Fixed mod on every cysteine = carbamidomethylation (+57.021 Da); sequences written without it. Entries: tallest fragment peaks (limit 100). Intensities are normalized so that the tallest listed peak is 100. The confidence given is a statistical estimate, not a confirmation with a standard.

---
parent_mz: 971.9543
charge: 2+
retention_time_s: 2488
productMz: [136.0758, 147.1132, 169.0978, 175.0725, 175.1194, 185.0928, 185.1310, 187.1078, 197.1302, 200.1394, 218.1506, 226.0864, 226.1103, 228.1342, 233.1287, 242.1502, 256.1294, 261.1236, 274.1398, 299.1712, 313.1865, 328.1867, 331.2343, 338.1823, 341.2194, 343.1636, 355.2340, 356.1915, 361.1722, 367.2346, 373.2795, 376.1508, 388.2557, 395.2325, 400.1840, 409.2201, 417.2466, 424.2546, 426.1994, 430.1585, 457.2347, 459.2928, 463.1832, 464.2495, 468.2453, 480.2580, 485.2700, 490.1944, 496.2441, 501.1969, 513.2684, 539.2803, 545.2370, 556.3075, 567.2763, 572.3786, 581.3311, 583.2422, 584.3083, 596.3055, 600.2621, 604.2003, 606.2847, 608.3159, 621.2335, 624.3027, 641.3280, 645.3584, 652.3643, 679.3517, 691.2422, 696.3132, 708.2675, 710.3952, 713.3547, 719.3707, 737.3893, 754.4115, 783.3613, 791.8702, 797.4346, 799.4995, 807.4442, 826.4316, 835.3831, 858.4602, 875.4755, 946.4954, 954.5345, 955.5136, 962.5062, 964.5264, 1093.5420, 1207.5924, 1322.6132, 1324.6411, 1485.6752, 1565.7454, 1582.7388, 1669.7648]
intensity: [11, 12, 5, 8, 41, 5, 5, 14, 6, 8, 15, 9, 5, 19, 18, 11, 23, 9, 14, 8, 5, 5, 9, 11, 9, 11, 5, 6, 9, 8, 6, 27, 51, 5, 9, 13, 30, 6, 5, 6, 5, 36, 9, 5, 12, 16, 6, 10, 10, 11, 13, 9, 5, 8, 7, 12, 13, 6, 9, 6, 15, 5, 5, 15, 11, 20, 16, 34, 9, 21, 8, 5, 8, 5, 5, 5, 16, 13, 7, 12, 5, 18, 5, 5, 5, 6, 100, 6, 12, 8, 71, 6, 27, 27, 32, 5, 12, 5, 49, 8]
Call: SSVSPYDNMSPVAQAAYR (confident)
PTMs: none; Error: +2.6 ppm; Explained intensity: 50%; Bond coverage: 15 of 17; Source protein: Gamma-glutamyl phosphate reductase (proA, A0ABY6I536); Location: 5-22; Neutral mass: 1941.894 Da; Termini: one end was not made by the enzyme; Order taken from the database: P11-V12
Annotated peaks:
y1+: 175.12
y2+: 338.18
y3+: 409.22
y4+: 480.26
y5+: 608.32
y6+: 679.35
y8+: 875.48
y9+: 962.51
y10+: 1093.54
y11+: 1207.59
y12+: 1322.61
y13+: 1485.68
y14+: 1582.74
y14++: 791.87
y15+: 1669.76
y15++: 835.38
b2+: 175.07
b3+: 274.14
b4+: 361.17
y14-NH3++: 783.36
b3-H2O+: 256.13
b4-H2O+: 343.16
int(SV-H2O): 169.10
int(SP): 185.09
int(SV): 187.11
int(PV): 197.13
int(PY-CO): 233.13
int(PY): 261.12
int(VAQ): 299.17
int(PYD): 376.15
int(SPYD): 463.18
int(PYDN): 490.19
int(PYDNM): 621.23
int(PYDNMS): 708.27
imm(Y): 136.08

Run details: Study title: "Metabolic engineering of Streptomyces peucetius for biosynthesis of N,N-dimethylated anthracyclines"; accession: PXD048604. The sample comes from Streptomyces peucetius subsp. caesius. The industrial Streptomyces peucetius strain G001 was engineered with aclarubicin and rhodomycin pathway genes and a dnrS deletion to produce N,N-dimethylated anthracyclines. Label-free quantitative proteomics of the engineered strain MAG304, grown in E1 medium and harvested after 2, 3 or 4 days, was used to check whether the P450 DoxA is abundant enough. Cleaved with trypsin. How were the spectra acquired? On Q Exactive HF, using HCD.